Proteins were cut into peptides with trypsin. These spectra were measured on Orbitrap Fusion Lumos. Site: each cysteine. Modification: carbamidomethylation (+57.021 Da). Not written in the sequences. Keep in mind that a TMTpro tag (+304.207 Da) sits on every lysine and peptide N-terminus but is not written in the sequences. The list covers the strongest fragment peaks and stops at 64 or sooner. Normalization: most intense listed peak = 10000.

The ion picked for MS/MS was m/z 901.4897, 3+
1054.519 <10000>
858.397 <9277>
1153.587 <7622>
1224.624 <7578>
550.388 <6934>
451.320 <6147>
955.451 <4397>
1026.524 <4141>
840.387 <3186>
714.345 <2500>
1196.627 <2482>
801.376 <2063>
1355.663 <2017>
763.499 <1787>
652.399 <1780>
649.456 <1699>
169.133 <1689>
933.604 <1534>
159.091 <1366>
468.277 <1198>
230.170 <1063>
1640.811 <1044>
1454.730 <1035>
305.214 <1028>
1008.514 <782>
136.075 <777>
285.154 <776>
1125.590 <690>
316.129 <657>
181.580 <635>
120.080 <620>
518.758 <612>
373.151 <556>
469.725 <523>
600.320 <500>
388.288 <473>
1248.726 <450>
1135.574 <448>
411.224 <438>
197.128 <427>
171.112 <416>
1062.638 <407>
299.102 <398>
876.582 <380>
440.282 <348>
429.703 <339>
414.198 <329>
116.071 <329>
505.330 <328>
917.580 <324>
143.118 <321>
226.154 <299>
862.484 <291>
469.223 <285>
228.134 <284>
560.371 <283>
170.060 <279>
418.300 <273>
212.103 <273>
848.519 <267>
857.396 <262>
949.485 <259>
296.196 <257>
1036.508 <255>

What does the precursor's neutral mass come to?
It is 2701.447 Da, since (m/z − 1.00728) × 3 gives that value.

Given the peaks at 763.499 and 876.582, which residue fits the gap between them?
With a residue mass of 113.084, leucine or isoleucine (L/I) matches the gap of 113.083.

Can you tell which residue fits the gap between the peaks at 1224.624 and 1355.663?
The observed gap, 131.039, agrees with the residue mass of methionine (M), 131.040.

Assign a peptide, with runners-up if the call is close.
  YMN(deam)SGPVVAMVWEGLNVVK | 0.95

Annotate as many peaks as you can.
451.320 [y1], 550.388 [y2], 649.456 [y3], 763.499 [y4], 876.582 [y5], 933.604 [y6], 1062.638 [y7], 1248.726 [y8], 468.277 [b1], 714.345 [b3], 801.376 [b4], 858.397 [b5], 955.451 [b6], 1054.519 [b7], 1153.587 [b8], 1224.624 [b9], 1355.663 [b10], 1454.730 [b11], 1640.811 [b12], 840.387 [b5-18], 1036.508 [b7-18], 1135.574 [b8-18], 440.282 [a1], 1026.524 [a7], 1125.590 [a8], 1196.627 [a9], 143.118 [VA-28 internal], 169.133 [PV-28 internal], 171.112 [VA internal], 197.128 [PV internal], 228.134 [LN internal], 285.154 [GLN internal], 296.196 [PVV internal], 316.129 [WE internal], 373.151 [WEG internal], 414.198 [EGLN internal], 136.075 [imm(Y)], 159.091 [imm(W)], 305.214 [cleaved tag]

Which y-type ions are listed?
y1, y2, y3, y4, y5, y6, y7 and y8.